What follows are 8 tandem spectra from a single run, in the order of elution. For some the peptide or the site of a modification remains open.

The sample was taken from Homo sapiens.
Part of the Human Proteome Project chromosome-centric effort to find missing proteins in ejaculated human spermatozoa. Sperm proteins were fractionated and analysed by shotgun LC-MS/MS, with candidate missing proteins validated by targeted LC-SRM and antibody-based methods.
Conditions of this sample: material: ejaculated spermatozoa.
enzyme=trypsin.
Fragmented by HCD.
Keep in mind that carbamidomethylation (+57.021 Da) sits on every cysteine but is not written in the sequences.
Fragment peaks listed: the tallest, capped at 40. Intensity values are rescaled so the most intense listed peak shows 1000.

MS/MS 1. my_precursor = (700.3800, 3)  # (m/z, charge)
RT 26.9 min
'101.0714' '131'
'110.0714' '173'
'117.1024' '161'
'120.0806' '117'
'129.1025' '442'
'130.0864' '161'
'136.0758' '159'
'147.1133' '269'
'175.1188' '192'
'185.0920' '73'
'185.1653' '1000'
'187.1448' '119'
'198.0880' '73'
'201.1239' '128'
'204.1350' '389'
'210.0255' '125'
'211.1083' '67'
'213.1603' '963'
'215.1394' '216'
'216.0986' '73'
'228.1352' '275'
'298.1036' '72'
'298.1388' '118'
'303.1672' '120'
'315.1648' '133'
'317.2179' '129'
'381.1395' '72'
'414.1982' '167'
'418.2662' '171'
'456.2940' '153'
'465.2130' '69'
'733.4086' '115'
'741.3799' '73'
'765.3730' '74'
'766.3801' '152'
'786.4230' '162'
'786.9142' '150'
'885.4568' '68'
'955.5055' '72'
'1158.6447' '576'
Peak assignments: [(101.0714, "Imm-Q"), (129.1025, "y1-H2O"), (130.0864, "y1-NH3"), (147.1133, "y1"), (185.0920, "internal SP"), (185.1653, "a2"), (187.1448, "internal TI-CO"), (201.1239, "y4-NH3^2+"), (204.1350, "y2"), (213.1603, "b2"), (215.1394, "internal TI"), (298.1388, "internal PAE"), (317.2179, "y3"), (414.1982, "internal PSTQ"), (418.2662, "y4"), (733.4086, "y7"), (741.3799, "b14^2+"), (786.4230, "y15^2+"), (885.4568, "y17-H2O^2+"), (1158.6447, "y11")]
Proposed peptides:
#1 VLVQ[Deamidated]SPSTQPAEKDTVTIGK: tentative, 50%
#2 VLVQSPSTQ[Deamidated]PAEKDTVTIGK: tentative, 40%
These differ only in where the modification sits.

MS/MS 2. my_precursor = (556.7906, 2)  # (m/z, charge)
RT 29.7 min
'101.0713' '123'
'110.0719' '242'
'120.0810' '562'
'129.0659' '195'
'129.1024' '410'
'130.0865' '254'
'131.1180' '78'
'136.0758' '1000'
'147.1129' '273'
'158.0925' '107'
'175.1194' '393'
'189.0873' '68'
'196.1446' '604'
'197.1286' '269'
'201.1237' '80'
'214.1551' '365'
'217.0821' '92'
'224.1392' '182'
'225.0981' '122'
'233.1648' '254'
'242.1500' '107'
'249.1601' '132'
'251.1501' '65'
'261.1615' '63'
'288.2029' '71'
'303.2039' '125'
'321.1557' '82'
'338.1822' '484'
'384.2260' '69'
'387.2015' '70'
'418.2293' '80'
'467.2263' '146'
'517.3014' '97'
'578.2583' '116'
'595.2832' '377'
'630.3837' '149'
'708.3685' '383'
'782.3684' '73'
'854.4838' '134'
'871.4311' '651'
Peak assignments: [(101.0713, "a1"), (136.0758, "Imm-Y"), (158.0925, "y1-NH3"), (175.1194, "y1"), (214.1551, "a2"), (224.1392, "b2-H2O"), (242.1500, "b2"), (321.1557, "y2-NH3"), (338.1822, "y2"), (387.2015, "b3-H2O"), (467.2263, "y3"), (578.2583, "y4-NH3"), (595.2832, "y4"), (708.3685, "y5"), (871.4311, "y6")]
Proposed peptides:
#1 QIYLQEYR: confident, 99%

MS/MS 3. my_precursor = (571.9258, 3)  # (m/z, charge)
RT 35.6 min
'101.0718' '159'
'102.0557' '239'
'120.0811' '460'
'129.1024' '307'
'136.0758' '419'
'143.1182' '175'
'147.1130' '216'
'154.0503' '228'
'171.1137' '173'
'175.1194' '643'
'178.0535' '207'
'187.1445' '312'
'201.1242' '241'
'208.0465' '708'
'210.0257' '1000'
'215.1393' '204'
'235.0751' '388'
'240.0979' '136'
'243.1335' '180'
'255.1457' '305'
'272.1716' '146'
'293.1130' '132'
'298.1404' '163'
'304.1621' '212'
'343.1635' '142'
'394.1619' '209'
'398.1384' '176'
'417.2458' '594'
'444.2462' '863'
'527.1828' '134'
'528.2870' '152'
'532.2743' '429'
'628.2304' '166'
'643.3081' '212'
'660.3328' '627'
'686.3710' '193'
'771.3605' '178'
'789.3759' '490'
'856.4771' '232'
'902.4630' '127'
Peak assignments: [(101.0718, "Imm-Q"), (102.0557, "Imm-E"), (136.0758, "Imm-Y"), (175.1194, "y1"), (235.0751, "b2"), (304.1621, "y2"), (394.1619, "internal YET"), (398.1384, "b3"), (417.2458, "y3"), (527.1828, "b4"), (532.2743, "y4"), (628.2304, "b5"), (643.3081, "y5-NH3"), (660.3328, "y5"), (771.3605, "y6-H2O"), (789.3759, "y6"), (902.4630, "y7")]
Proposed peptides:
#1 SM[Oxidation]YETPSLEQDLER: confident, 99%

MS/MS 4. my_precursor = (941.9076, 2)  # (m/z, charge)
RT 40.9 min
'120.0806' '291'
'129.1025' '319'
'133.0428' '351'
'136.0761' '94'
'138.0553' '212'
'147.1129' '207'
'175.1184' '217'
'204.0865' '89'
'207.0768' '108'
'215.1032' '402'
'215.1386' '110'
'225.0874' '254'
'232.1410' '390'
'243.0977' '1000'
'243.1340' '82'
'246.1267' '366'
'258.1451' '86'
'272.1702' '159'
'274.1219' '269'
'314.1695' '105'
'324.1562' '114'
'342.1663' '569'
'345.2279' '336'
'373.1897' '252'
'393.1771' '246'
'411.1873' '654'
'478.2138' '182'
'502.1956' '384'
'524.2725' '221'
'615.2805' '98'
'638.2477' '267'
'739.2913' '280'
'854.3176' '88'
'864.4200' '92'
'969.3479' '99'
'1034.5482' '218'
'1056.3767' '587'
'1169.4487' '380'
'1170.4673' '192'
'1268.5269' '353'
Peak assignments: [(129.1025, "y1-H2O"), (133.0428, "Imm-C(cam)"), (147.1129, "y1"), (215.1032, "a2"), (225.0874, "b2-H2O"), (243.0977, "b2"), (246.1267, "internal CI-CO"), (258.1451, "y2-H2O"), (274.1219, "internal CI"), (314.1695, "a3"), (324.1562, "b3-H2O"), (342.1663, "b3"), (373.1897, "internal VCI"), (478.2138, "y4"), (502.1956, "b4"), (615.2805, "b5"), (638.2477, "y5"), (739.2913, "y6"), (854.3176, "y7"), (969.3479, "y8"), (1056.3767, "y9"), (1169.4487, "y10"), (1268.5269, "y11")]
Proposed peptides:
#1 [Acetyl]-EAVCIVLSDDTCSDEK: confident, 99%

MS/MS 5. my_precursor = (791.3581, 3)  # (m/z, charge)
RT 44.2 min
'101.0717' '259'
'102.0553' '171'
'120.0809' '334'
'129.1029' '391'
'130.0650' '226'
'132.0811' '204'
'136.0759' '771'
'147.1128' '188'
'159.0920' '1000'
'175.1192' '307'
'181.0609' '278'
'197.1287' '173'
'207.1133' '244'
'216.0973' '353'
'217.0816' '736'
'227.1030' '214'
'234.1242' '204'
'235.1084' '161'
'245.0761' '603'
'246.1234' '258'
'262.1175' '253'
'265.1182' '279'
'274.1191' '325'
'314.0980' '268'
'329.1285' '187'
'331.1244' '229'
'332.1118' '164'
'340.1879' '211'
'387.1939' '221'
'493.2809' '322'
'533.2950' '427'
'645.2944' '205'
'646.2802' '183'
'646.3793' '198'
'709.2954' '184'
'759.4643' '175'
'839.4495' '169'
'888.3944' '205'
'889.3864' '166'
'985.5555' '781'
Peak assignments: [(101.0717, "Imm-Q"), (102.0553, "Imm-E"), (120.0809, "Imm-F"), (129.1029, "y1-H2O"), (136.0759, "Imm-Y"), (147.1128, "y1"), (159.0920, "Imm-W"), (207.1133, "internal FS-CO"), (216.0973, "internal SQ"), (217.0816, "a2"), (227.1030, "internal PE"), (234.1242, "internal NF-CO"), (235.1084, "internal FS"), (245.0761, "b2"), (246.1234, "internal SW-CO"), (262.1175, "internal NF"), (274.1191, "internal SW"), (314.0980, "b3-H2O"), (331.1244, "internal SQD"), (332.1118, "b3"), (340.1879, "internal PEL"), (387.1939, "y3-H2O"), (493.2809, "y8^2+"), (533.2950, "y4"), (646.3793, "y5"), (759.4643, "y6"), (985.5555, "y8")]
Proposed peptides:
#1 DESWNFSQDYDPELIKEEK: fairly confident, 90%

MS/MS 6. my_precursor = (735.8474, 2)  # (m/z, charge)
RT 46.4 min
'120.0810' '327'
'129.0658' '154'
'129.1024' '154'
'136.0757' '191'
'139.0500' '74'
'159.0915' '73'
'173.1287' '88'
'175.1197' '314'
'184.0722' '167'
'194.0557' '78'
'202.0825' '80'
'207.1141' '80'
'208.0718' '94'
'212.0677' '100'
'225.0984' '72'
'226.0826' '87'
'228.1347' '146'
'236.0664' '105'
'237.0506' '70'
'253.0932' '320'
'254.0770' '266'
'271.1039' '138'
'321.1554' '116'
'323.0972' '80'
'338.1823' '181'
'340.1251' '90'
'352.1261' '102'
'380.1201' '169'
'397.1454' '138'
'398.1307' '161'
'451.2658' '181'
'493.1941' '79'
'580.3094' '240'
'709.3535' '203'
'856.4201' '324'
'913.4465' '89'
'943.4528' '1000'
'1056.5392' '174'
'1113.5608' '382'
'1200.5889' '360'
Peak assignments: [(120.0810, "Imm-F"), (129.0658, "a1"), (136.0757, "Imm-Y"), (175.1197, "y1"), (184.0722, "internal NS-H2O"), (202.0825, "internal NS"), (253.0932, "b2-H2O"), (254.0770, "b2-NH3"), (271.1039, "b2"), (321.1554, "y2-NH3"), (338.1823, "y2"), (340.1251, "b3-H2O"), (397.1454, "b4-H2O"), (398.1307, "b4-NH3"), (451.2658, "y3"), (493.1941, "internal SFEE"), (580.3094, "y4"), (709.3535, "y5"), (856.4201, "y6"), (943.4528, "y7"), (1056.5392, "y8"), (1113.5608, "y9"), (1200.5889, "y10")]
Proposed peptides:
#1 [Acetyl]-NNSGLSFEELYR: confident, 99%

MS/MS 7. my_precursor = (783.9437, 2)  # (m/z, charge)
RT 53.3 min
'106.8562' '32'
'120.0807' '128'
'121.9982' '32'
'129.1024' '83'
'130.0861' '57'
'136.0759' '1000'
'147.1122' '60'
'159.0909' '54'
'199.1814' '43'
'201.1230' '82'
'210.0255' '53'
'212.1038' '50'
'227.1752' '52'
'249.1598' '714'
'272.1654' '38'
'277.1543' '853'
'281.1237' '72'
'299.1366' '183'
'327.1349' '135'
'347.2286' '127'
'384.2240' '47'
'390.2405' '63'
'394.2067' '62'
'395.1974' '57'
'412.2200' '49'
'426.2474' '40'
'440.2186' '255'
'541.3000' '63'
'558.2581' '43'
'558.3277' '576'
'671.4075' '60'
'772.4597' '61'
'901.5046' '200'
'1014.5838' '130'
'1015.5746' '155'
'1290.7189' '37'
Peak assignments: [(129.1024, "y1-H2O"), (130.0861, "y1-NH3"), (136.0759, "Imm-Y"), (147.1122, "y1"), (199.1814, "internal LL-CO"), (201.1230, "internal SI"), (212.1038, "internal PN"), (227.1752, "internal LL"), (249.1598, "a2"), (277.1543, "b2"), (281.1237, "internal PNS-H2O"), (299.1366, "internal PNS"), (327.1349, "internal YY"), (347.2286, "y3"), (390.2405, "internal YLL"), (412.2200, "a3"), (440.2186, "b3"), (541.3000, "y5-NH3"), (558.3277, "y5"), (671.4075, "y6"), (772.4597, "y7"), (901.5046, "y8"), (1014.5838, "y9"), (1290.7189, "y11")]
Proposed peptides:
#1 LYYLLETLPNSIK: confident, 99%

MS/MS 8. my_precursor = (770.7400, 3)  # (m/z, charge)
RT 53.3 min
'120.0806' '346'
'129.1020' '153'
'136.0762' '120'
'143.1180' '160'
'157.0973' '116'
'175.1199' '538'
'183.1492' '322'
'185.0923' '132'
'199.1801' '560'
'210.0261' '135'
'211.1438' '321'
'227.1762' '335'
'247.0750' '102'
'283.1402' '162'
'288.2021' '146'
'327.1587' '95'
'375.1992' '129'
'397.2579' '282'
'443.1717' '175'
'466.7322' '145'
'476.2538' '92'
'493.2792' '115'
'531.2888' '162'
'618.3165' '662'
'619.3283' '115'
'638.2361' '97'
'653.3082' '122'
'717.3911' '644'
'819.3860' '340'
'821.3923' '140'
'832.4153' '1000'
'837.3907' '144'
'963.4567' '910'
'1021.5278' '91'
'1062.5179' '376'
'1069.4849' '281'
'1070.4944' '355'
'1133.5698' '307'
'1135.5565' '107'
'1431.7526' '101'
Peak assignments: [(157.0973, "internal PS-CO"), (175.1199, "y1"), (183.1492, "internal IP-CO"), (185.0923, "internal PS"), (199.1801, "a2"), (211.1438, "internal IP"), (227.1762, "b2"), (247.0750, "internal MD"), (283.1402, "internal PAN"), (288.2021, "y2"), (443.1717, "internal PANC"), (493.2792, "internal PLPAN"), (531.2888, "y4"), (618.3165, "y5"), (653.3082, "internal PLPANC"), (717.3911, "y6"), (832.4153, "y7"), (963.4567, "y8"), (1062.5179, "y9"), (1133.5698, "y10")]
Proposed peptides:
#1 IIPLPANCPSIAVMDVSENIR isolated at M+1: fairly confident, 90%